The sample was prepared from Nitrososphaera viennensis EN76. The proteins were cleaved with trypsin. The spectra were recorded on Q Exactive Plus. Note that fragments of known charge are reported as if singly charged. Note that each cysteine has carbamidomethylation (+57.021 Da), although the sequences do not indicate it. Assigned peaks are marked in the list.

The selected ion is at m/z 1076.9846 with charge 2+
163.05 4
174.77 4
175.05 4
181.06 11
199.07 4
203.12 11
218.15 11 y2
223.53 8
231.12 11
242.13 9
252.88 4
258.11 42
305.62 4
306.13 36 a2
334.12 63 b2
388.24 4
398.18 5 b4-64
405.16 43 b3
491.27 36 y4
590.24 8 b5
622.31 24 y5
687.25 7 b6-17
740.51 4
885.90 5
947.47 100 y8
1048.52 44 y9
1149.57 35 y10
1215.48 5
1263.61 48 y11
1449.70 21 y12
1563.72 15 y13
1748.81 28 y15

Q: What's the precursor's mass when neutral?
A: The m/z less the proton mass (1.00728), all multiplied by 2, is 2151.955 Da.

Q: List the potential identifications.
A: M[Oxidation]WAGQNWNTTPDIMCLAK
Probability: 99%

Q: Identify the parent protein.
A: Acetylornithine and succinylornithine aminotransferase (argD1, A0A060HL43), residues 225 to 242.

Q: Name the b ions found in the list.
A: b2, b3 and b5.

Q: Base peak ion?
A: m/z 947.47 is due to y8, that is, the last 8 residues (PDIMCLAK), charge 1+.

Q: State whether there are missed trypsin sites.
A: No.